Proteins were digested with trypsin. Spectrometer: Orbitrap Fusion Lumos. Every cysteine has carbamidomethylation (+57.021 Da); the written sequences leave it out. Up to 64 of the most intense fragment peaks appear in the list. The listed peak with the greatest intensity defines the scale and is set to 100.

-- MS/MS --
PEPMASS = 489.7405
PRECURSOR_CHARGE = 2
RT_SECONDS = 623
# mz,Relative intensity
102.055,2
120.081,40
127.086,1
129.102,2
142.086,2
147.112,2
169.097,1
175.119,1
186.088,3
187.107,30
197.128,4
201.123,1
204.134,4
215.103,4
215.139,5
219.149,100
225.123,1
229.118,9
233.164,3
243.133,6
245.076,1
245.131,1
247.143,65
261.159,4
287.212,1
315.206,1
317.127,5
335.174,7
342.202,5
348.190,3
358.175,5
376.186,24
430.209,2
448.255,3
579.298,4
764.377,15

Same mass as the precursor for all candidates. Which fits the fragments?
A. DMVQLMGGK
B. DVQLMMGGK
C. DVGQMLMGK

C, namely DVGQMLMGK.

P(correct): 99%
Labelled peaks: 187.107 a2; 764.377 y7; 335.174 y3; 579.298 y5; 204.134 y2; 215.103 b2; 448.255 y4; 129.102 y1-18; 147.112 y1